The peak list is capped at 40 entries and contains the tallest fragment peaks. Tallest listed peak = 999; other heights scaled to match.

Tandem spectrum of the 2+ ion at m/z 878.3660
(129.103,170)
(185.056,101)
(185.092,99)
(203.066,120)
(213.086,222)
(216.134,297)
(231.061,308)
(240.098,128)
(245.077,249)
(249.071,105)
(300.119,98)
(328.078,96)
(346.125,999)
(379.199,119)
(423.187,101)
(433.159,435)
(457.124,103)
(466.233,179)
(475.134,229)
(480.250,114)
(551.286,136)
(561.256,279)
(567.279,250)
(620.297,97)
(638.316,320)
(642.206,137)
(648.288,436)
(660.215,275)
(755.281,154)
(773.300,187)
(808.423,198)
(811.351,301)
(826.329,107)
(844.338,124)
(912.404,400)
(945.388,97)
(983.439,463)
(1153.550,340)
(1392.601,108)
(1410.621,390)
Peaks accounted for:
ion	m/z
int SP	185.09
a2	203.07
int SK	216.13
b2	231.06
int DE	245.08
y2	249.07
int SPD	300.12
b3-H2O	328.08
y3	346.13
int YSK	379.20
int ATYS	423.19
y4	433.16
b4-H2O	457.12
int YSKS	466.23
b4	475.13
int TYSK	480.25
y5	561.26
b6-H2O	642.21
y6	648.29
b6	660.22
b7	773.30
y7	811.35
b8-H2O	826.33
b8	844.34
y8	912.40
b9	945.39
y9	983.44
y11	1153.55
b13-H2O	1392.60
b13	1410.62
Possible sequences:
  DDDEQGLATYSKSPDD: 99%
Mods: none; Elemental formula: C71H106N18O34; Cleavages seen: 12 of 15; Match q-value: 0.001; From protein: Carboxypeptidase D (CPD, O75976)

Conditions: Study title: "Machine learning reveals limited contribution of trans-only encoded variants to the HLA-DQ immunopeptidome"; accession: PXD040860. Organism(s): Homo sapiens. Experimental condition: run type: fraction series; strain: IHW09090; material: HLA-homozygous B lymphoblastoid cells; medium: RPMI with 15% fetal bovine serum and sodium pyruvate; extract: HLA-DQ-bound peptides (SPVL3 antibody affinity eluate); fraction: RP-HPLC fraction 17. The peptides were measured without protease digestion. Tandem mass spectra were obtained on TripleTOF 5600.